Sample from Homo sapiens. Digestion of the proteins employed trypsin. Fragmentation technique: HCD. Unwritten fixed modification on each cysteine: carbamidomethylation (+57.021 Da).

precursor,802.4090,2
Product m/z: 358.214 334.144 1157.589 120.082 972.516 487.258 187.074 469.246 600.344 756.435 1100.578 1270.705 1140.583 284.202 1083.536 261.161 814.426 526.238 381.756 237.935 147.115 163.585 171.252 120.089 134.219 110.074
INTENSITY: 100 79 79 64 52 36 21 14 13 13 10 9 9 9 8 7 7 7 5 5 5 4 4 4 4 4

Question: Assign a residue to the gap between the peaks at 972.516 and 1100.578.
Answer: The match is glutamine (Q): gap 128.062, residue mass 128.059.

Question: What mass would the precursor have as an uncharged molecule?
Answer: M = (m/z − 1.00728) × 2 = 1602.803 Da.

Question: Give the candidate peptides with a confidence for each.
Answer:
* GEFLGQSEGVIEPNK	0.99

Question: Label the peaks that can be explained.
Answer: 147.115 -> y1 +K | 261.161 -> y2 +N | 358.214 -> y3 +P | 487.258 -> y4 +E | 600.344 -> y5 +I | 756.435 -> y7 +GV | 972.516 -> y9 +SE | 1100.578 -> y10 +Q | 1157.589 -> y11 +G | 187.074 -> b2 +GE | 334.144 -> b3 +F | 469.246 -> y4-H2O | 1083.536 -> y10-NH3 | 120.082 -> immonium F